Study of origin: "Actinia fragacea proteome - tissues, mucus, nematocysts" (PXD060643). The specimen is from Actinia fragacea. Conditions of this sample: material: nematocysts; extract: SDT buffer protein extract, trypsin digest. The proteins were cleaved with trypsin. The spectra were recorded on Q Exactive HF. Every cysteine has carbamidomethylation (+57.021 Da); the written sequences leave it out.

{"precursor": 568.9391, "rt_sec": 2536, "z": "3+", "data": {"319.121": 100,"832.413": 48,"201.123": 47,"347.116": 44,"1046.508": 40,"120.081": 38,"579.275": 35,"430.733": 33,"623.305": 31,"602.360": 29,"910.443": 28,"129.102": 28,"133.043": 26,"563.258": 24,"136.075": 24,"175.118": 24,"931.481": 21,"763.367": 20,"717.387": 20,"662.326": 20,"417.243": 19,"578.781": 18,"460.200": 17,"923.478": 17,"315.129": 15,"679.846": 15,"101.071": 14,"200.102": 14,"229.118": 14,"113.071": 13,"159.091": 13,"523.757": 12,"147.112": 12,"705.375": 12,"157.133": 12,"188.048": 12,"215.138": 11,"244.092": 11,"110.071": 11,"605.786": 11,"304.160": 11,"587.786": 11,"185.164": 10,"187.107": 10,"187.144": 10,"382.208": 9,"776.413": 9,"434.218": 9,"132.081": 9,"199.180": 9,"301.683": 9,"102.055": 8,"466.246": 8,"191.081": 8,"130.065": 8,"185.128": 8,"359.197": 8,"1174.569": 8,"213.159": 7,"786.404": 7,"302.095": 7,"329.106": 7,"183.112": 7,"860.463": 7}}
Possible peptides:
1. CWLAQDVDDGKIER: 99%
Modified residues: only the fixed ones
Calculated mass: 1703.7937 Da
Precursor error: +1.0 ppm
Intensity explained: 59%
Bonds covered: 11 of 13
From protein: Uncharacterized protein LOC116290008 (LOC116290008, A0A6P8H8T6)
Location: 299-312
Neutral mass: 1703.795 Da
Labelled peaks: Imm-Q (101.071), Imm-E (102.055), a1 (133.043), internal LA-CO (157.133), Imm-W (159.091), y1 (175.118), internal LA (185.128), internal AQ (200.102), internal QD (244.092), y5 2+ (301.683), y2 (304.160), internal AQD (315.129), a2 (319.121), b2-H2O (329.106), b2 (347.116), y6 2+ (359.197), y3 (417.243), b3 (460.200), y8 2+ (466.246), y9 2+ (523.757), p-NH3 3+ (563.258), y10-H2O 2+ (578.781), y10-NH3 2+ (579.275), y10 2+ (587.786), y5 (602.360), y11 2+ (623.305), y12 2+ (679.846), y6 (717.387), y7 (832.413), y8 (931.481), y9 (1046.508), y10 (1174.569)